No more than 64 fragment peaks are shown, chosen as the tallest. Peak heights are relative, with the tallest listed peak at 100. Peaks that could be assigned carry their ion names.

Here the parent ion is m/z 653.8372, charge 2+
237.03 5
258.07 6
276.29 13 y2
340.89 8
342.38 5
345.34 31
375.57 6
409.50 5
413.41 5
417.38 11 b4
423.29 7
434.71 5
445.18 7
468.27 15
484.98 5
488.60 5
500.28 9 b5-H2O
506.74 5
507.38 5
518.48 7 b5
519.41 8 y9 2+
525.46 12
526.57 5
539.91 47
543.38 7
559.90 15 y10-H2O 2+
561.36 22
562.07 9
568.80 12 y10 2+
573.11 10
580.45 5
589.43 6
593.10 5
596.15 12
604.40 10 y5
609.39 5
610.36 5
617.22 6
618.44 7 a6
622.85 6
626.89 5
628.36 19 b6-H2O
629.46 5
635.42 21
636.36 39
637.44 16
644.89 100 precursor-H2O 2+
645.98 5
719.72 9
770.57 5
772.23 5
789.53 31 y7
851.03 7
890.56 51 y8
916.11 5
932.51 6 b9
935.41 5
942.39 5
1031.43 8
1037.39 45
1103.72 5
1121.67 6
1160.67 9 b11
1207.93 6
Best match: VAVFTQGDNVEK [very strong]
Modifications: none
Chemical formula: C57H91N15O20
Theoretical neutral mass: 1305.6565 Da
Measured neutral mass: 1305.660 Da
Stretches of unproven order: V1-A2, Q6-G7, D8-N9

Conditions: Organisms in this study: Bathymodiolus thermophilus and Bathymodiolus azoricus. Sample conditions: material: gill tissue. The sample was digested using trypsin. The fragment scans are low resolution (about ±0.5 m/z).